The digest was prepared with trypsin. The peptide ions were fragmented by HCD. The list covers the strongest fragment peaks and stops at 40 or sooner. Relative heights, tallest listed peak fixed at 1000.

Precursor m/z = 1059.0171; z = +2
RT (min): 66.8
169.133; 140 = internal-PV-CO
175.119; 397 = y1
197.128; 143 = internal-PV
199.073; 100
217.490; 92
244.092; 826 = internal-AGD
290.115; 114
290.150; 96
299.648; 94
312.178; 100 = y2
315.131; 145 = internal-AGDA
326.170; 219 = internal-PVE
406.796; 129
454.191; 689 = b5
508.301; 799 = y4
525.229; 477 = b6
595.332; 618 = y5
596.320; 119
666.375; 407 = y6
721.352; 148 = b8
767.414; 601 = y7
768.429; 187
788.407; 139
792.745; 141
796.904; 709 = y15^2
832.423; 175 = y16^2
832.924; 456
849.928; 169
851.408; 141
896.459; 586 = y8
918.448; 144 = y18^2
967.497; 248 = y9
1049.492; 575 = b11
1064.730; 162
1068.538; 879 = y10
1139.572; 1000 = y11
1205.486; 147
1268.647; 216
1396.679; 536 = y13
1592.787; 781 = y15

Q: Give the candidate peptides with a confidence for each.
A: (pyro)-QVAGDAPVEQATAETASPVHR, probability 99%

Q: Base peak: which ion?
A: Ion y11 is the peak at m/z 1139.572: the last 11 residues (ATAETASPVHR), charge 1+.